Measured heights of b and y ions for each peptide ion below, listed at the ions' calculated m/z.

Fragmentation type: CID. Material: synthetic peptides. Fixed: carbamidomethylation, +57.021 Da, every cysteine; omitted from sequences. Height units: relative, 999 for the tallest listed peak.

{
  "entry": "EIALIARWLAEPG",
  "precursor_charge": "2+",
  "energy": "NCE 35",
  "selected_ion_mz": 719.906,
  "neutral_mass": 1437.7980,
  "peaks": [[302.135, 70, "y3"], [373.172, 70, "y4"], [427.255, 30, "b4"], [486.256, 30, "y5"], [506.782, 10, "y9^2"], [533.824, 30, "b9^2"], [540.339, 40, "b5"], [563.324, 10, "y10^2"], [569.343, 60, "b10^2"], [598.843, 20, "y11^2"], [611.376, 50, "b6"], [633.864, 340, "b11^2"], [655.385, 20, "y12^2"], [672.335, 70, "y6"], [682.390, 50, "b12^2"], [767.477, 70, "b7"], [828.436, 30, "y7"], [899.473, 90, "y8"], [953.557, 40, "b8"], [1012.557, 40, "y9"], [1066.641, 390, "b9"], [1125.641, 10, "y10"], [1137.678, 370, "b10"], [1266.720, 999, "b11"]]
}

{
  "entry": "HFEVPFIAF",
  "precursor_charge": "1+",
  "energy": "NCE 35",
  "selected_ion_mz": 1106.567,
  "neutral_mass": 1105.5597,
  "peaks": [[414.177, 90, "b3"], [513.246, 559, "b4"], [594.329, 360, "y5"], [610.298, 20, "b5"], [693.397, 120, "y6"], [757.367, 160, "b6"], [822.440, 20, "y7"], [870.451, 999, "b7"], [941.488, 919, "b8"], [969.508, 20, "y8"]]
}

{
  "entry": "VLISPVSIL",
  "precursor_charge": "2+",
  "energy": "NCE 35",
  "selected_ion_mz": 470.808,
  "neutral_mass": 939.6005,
  "peaks": [[213.160, 158, "b2"], [245.186, 280, "y2"], [326.244, 171, "b3"], [332.218, 171, "y3"], [413.276, 621, "b4"], [431.286, 73, "y4"], [528.339, 512, "y5"], [609.397, 231, "b6"], [615.371, 195, "y6"], [696.429, 195, "b7"], [728.455, 61, "y7"], [809.513, 999, "b8"]]
}

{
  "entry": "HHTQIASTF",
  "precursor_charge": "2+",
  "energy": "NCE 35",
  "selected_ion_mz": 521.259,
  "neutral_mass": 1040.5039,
  "peaks": [[166.086, 130, "y1"], [267.134, 376, "y2"], [275.125, 101, "b2"], [309.161, 116, "b5^2"], [344.680, 478, "b6^2"], [354.166, 203, "y3"], [376.173, 29, "b3"], [388.196, 87, "b7^2"], [425.203, 203, "y4"], [438.720, 507, "b8^2"], [538.287, 72, "y5"], [617.315, 521, "b5"], [666.346, 29, "y6"], [688.353, 999, "b6"], [767.393, 43, "y7"], [775.385, 478, "b7"], [876.432, 203, "b8"]]
}

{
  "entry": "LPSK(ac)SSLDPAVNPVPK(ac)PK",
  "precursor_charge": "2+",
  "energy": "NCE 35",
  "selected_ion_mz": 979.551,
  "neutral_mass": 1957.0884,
  "peaks": [[414.271, 10, "y3"], [468.282, 40, "b4"], [511.324, 260, "y4"], [555.314, 40, "b5"], [610.392, 10, "y5"], [642.346, 40, "b6"], [707.445, 140, "y6"], [755.430, 50, "b7"], [821.488, 280, "y7"], [830.967, 10, "y15^2"], [870.457, 619, "b8"], [874.483, 20, "y16^2"], [906.499, 10, "b17^2"], [920.556, 40, "y8"], [923.009, 70, "y17^2"], [991.594, 20, "y9"], [1038.547, 20, "b10"], [1088.646, 999, "y10"], [1137.615, 170, "b11"], [1203.673, 260, "y11"], [1251.658, 90, "b12"], [1316.757, 80, "y12"], [1403.789, 120, "y13"], [1447.779, 190, "b14"], [1490.821, 120, "y14"], [1714.937, 50, "b16"], [1747.959, 10, "y16"]]
}

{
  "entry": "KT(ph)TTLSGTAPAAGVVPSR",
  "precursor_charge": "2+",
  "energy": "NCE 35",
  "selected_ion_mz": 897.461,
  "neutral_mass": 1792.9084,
  "peaks": [[262.151, 10, "y2"], [310.116, 80, "b2"], [359.204, 380, "y3"], [411.164, 20, "b3"], [427.248, 30, "y9^2"], [458.272, 200, "y4"], [512.212, 50, "b4"], [541.801, 20, "y12^2"], [555.266, 40, "b11^2"], [557.341, 20, "y5"], [585.317, 30, "y13^2"], [614.362, 240, "y6"], [625.296, 70, "b5"], [641.859, 40, "y14^2"], [668.829, 20, "b14^2"], [685.399, 90, "y7"], [692.383, 70, "y15^2"], [712.328, 40, "b6"], [756.436, 50, "y8"], [766.890, 180, "b16^2"], [769.349, 50, "b7"], [833.414, 150, "y17^2"], [853.489, 999, "y9"], [870.397, 200, "b8"], [924.526, 360, "y10"], [941.434, 150, "b9"], [1025.574, 50, "y11"], [1082.595, 290, "y12"], [1109.524, 40, "b11"], [1169.627, 440, "y13"], [1180.561, 40, "b12"], [1282.711, 110, "y14"], [1336.651, 40, "b14"], [1383.759, 80, "y15"], [1435.719, 200, "b15"], [1484.807, 170, "y16"], [1619.804, 20, "b17"]]
}

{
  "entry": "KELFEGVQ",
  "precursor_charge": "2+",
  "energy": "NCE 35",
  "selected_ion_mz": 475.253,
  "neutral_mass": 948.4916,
  "peaks": [[147.076, 260, "y1"], [246.145, 60, "y2"], [258.145, 30, "b2"], [303.166, 150, "y3"], [352.684, 20, "b6^2"], [371.229, 190, "b3"], [402.219, 60, "b7^2"], [432.209, 180, "y4"], [518.297, 200, "b4"], [579.277, 190, "y5"], [647.340, 290, "b5"], [692.361, 40, "y6"], [704.361, 70, "b6"], [803.430, 999, "b7"]]
}

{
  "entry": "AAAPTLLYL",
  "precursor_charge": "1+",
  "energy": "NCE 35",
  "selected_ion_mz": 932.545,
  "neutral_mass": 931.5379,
  "peaks": [[525.303, 130, "b6"], [638.387, 589, "b7"], [719.434, 390, "y6"], [790.471, 160, "y7"], [801.451, 999, "b8"]]
}

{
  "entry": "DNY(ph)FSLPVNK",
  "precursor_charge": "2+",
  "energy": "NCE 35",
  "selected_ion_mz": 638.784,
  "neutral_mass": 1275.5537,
  "peaks": [[230.077, 20, "b2"], [261.156, 60, "y2"], [329.200, 10, "y6^2"], [360.224, 20, "y3"], [457.277, 999, "y4"], [473.107, 200, "b3"], [524.249, 30, "y8^2"], [570.361, 130, "y5"], [581.271, 70, "y9^2"], [620.175, 430, "b4"], [657.393, 190, "y6"], [707.207, 60, "b5"], [804.461, 270, "y7"], [820.291, 300, "b6"], [917.344, 30, "b7"], [1016.412, 40, "b8"], [1047.491, 130, "y8"], [1130.455, 30, "b9"]]
}

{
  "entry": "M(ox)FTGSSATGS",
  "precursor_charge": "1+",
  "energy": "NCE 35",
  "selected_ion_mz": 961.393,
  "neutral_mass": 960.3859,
  "peaks": [[396.159, 19, "b3"], [422.188, 55, "y5"], [453.180, 37, "b4"], [540.212, 222, "b5"], [566.242, 240, "y7"], [627.244, 166, "b6"], [667.289, 684, "y8"], [698.281, 592, "b7"], [799.329, 999, "b8"], [856.351, 574, "b9"]]
}

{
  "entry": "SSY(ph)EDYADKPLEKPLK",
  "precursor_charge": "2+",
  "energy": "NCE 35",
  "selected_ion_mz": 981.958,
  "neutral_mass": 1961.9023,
  "peaks": [[357.250, 190, "y3"], [418.101, 40, "b3"], [476.813, 20, "y8^2"], [485.345, 240, "y4"], [534.327, 10, "y9^2"], [547.144, 80, "b4"], [614.387, 80, "y5"], [618.726, 20, "b10^2"], [651.377, 50, "y11^2"], [662.171, 270, "b5"], [708.890, 80, "y12^2"], [727.471, 60, "y6"], [739.790, 20, "b12^2"], [773.412, 80, "y13^2"], [803.837, 40, "b13^2"], [824.524, 839, "y7"], [825.234, 270, "b6"], [852.364, 50, "b14^2"], [894.926, 90, "y14^2"], [896.271, 190, "b7"], [908.906, 230, "b15^2"], [938.442, 70, "y15^2"], [952.619, 999, "y8"], [1011.298, 370, "b8"], [1067.646, 240, "y9"], [1138.683, 290, "y10"], [1139.393, 150, "b9"], [1236.446, 10, "b10"], [1301.746, 430, "y11"], [1349.530, 110, "b11"], [1416.773, 100, "y12"], [1478.572, 350, "b12"], [1545.816, 30, "y13"], [1606.667, 420, "b13"], [1816.804, 20, "b15"]]
}

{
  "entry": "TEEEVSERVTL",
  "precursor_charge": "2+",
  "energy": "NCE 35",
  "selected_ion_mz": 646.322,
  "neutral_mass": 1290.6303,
  "peaks": [[231.098, 60, "b2"], [233.150, 170, "y2"], [332.218, 30, "y3"], [360.140, 50, "b3"], [480.717, 90, "b8^2"], [488.319, 100, "y4"], [489.183, 110, "b4"], [530.251, 190, "b9^2"], [531.277, 150, "y9^2"], [580.775, 999, "b10^2"], [588.251, 170, "b5"], [595.799, 20, "y10^2"], [617.362, 90, "y5"], [675.283, 30, "b6"], [704.394, 350, "y6"], [803.462, 120, "y7"], [804.326, 60, "b7"], [932.505, 80, "y8"], [960.427, 130, "b8"], [1059.495, 519, "b9"], [1061.547, 290, "y9"], [1160.543, 30, "b10"]]
}

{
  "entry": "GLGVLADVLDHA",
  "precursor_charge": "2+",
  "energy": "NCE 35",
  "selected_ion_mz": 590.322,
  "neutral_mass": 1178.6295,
  "peaks": [[171.113, 10, "b2"], [227.114, 20, "y2"], [228.134, 80, "b3"], [327.203, 230, "b4"], [342.141, 90, "y3"], [427.224, 30, "y8^2"], [440.287, 240, "b5"], [455.225, 160, "y4"], [476.759, 20, "y9^2"], [505.269, 60, "y10^2"], [511.324, 180, "b6"], [545.798, 270, "b11^2"], [554.293, 90, "y5"], [561.811, 20, "y11^2"], [626.351, 40, "b7"], [669.320, 320, "y6"], [725.419, 100, "b8"], [740.357, 629, "y7"], [838.503, 90, "b9"], [853.441, 999, "y8"], [952.510, 40, "y9"], [953.530, 40, "b10"], [1009.531, 150, "y10"]]
}